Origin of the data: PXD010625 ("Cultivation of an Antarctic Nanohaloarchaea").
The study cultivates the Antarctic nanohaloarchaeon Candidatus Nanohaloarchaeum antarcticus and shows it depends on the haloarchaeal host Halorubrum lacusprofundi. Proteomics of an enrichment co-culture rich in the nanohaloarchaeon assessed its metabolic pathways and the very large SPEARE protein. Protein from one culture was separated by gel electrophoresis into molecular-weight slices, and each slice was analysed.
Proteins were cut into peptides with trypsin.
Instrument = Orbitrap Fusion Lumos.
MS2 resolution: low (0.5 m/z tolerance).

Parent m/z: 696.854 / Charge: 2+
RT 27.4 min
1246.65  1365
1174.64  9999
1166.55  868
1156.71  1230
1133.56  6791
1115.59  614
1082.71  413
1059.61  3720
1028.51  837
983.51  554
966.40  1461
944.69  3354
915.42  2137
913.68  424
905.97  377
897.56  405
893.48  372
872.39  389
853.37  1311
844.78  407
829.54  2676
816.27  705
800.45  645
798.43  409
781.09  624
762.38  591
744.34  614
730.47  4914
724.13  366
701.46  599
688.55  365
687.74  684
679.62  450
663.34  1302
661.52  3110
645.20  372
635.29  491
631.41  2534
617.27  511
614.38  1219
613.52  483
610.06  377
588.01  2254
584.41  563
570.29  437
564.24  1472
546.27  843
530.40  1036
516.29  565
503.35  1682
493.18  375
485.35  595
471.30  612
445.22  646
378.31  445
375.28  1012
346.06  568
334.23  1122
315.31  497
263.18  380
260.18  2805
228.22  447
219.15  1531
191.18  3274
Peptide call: AFDDDVVQKDIK
Match probability: 99%
Lower-ranked matches: none found
Mods: none
Chemical formula: C61H97N15O22
Monoisotopic mass: 1391.6933 Da
Share of listed intensity explained: 75%
Cleavages seen: 11 of 11
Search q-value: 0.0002
Identified fragments: {"y10": 1174.64, "b10": 1133.56, "y6": 730.47, "y9": 1059.61, "y8": 944.69, "a2": 191.18, "y11²⁺": 661.52, "y2": 260.18, "y7": 829.54, "y5": 631.41, "y10²⁺": 588.01, "y4": 503.35, "b2": 219.15, "b5": 564.24, "b11": 1246.65, "b6": 663.34, "y10-H2O": 1156.71, "y5-NH3": 614.38, "b3": 334.23, "y9²⁺": 530.40, "y3": 375.28, "b5-H2O": 546.27, "b7-H2O": 744.34, "b10-H2O": 1115.59, "y4-H2O": 485.35, "b7": 762.38, "a6": 635.29, "b8-H2O": 872.39, "b6-H2O": 645.20}